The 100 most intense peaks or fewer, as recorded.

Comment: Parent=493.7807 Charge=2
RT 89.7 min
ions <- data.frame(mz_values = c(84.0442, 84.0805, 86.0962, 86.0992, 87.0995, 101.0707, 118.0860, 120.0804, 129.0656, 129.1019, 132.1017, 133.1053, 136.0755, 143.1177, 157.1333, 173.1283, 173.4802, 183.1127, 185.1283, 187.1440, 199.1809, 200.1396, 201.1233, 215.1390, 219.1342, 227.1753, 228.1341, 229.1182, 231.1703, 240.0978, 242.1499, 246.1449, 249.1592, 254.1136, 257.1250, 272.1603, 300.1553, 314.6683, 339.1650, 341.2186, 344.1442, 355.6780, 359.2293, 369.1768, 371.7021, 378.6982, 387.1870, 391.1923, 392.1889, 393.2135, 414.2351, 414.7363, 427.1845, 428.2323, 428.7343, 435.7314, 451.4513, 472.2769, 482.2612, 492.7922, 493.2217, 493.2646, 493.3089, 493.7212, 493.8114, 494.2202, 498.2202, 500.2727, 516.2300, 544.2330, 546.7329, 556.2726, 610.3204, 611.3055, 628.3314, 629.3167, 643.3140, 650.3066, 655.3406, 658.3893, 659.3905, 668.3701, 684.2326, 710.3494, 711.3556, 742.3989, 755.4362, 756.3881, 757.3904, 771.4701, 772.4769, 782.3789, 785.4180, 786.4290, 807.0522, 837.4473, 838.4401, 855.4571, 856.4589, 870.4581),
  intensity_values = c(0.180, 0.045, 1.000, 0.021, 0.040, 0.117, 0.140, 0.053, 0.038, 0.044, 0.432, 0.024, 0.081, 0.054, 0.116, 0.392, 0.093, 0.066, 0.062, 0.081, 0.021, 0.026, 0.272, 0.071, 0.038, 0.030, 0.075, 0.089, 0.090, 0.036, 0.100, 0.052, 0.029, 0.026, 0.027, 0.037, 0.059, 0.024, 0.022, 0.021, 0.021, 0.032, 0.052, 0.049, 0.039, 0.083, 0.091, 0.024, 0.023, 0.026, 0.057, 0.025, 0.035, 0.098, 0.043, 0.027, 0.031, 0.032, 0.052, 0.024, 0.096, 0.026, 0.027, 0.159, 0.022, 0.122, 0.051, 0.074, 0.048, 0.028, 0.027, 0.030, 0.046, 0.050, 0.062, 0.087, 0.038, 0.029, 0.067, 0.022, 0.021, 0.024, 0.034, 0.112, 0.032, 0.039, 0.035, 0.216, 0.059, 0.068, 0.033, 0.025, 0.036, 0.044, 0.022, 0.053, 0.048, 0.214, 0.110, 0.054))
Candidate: SLADLQQVI 99%
Modifications: none
Formula: C43H75N11O15
Theoretical neutral mass: 985.5444 Da
Error: +2.5 ppm
Share of listed intensity explained: 59%
Bond coverage: 7 of 8
Organism: Homo sapiens
Observed mass: 985.547 Da
Order not fixed by the main ion series: S1-L2
Annotated peaks: 84.0442 = imm. Q-17, 86.0962 = imm. L/I, 87.0995 = imm. L/I 13C, 101.0707 = imm. Q, 132.1017 = y1, 133.1053 = y1 13C, 157.1333 = int(LA-28), 173.1283 = a2, 183.1127 = b2-18, 185.1283 = int(LA), 200.1396 = int(QV-28), 201.1233 = b2, 228.1341 = int(QV), 229.1182 = int(DL), 231.1703 = y2, 242.1499 = int(LQ), 257.1250 = int(QQ), 272.1603 = b3, 300.1553 = int(LAD), 341.2186 = y3-18, 359.2293 = y3, 369.1768 = b4-18, 387.1870 = b4, 472.2769 = a5, 482.2612 = b5-18, 500.2727 = b5, 610.3204 = b6-18, 611.3055 = b6-17, 628.3314 = b6, 756.3881 = b7, 757.3904 = b7 13C, 786.4290 = y7, 837.4473 = b8-18, 855.4571 = b8, 856.4589 = b8 13C

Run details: Derived from Homo sapiens. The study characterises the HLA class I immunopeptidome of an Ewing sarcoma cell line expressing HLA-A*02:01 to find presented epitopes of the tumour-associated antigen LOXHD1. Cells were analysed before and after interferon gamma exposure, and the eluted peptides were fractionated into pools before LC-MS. Sample details: run type: fraction series; strain: SK-N-MC expressing HLA-A*02:01; material: cells; health: Ewing sarcoma; treatment: interferon gamma; dose: 100 IU/mL; time: 24 h; extract: HLA class I peptides (bb7.2 immunoprecipitation); fraction: 4. Protease: none. Fragment spectra were generated by HCD and measured on Orbitrap Fusion.